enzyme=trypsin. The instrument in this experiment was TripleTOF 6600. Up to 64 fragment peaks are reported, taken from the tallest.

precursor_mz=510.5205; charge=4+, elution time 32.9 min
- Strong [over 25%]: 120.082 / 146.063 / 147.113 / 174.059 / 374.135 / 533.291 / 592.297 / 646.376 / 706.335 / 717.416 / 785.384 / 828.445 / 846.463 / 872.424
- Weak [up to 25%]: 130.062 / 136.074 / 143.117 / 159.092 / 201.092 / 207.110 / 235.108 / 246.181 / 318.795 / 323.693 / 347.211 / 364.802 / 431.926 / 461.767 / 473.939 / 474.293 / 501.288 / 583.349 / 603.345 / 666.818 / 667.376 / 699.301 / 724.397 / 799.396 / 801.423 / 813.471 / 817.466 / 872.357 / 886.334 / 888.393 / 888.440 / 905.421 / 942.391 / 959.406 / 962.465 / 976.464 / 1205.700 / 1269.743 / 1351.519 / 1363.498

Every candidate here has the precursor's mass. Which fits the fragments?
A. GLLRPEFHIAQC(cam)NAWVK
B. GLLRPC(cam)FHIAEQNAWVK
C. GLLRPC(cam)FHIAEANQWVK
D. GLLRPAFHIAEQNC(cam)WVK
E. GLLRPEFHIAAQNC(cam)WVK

Choice E, GLLRPEFHIAAQNC(cam)WVK. The b and y ions that match come to 5 for A, 2 for B, 2 for C, 8 for D and 11 for E.

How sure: high, 99%
Assignments: {"immonium F": 120.082, "a2": 143.117, "y1": 147.113, "immonium W": 159.092, "y2": 246.181, "y4": 592.297, "b11²⁺": 603.345, "b12²⁺": 667.376, "y5": 706.335, "b13²⁺": 724.397, "b7": 813.471, "y7-NH3": 888.393, "b15-H2O²⁺": 888.440, "y7": 905.421, "y8": 976.464, "b11": 1205.700}